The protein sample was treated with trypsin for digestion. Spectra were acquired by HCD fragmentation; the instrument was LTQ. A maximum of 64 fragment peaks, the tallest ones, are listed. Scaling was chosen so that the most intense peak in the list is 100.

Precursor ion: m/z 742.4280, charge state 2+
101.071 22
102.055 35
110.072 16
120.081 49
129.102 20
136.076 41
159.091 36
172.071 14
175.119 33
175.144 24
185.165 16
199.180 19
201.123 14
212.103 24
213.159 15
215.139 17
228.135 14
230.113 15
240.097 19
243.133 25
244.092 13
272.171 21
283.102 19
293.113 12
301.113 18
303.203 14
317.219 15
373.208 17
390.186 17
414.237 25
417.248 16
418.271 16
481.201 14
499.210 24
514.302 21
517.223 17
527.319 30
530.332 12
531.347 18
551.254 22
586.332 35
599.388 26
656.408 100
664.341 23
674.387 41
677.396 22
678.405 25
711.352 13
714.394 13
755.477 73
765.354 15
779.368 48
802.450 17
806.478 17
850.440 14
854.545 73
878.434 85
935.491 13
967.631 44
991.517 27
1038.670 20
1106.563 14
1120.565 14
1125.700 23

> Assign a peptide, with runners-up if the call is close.
GATESAIVVGPTLLR
How sure: very high

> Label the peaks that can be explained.
a2 at 101.07, immonium E at 102.06, y1 at 175.12, b3-H2O at 212.10, b3 at 230.11, b6-H2O at 499.21, b6 at 517.22, y5 at 599.39, y6 at 656.41, y13++ at 678.41, y7 at 755.48, y8 at 854.55, y9 at 967.63, y10 at 1038.67, y11 at 1125.70

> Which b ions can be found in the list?
b3 and b6.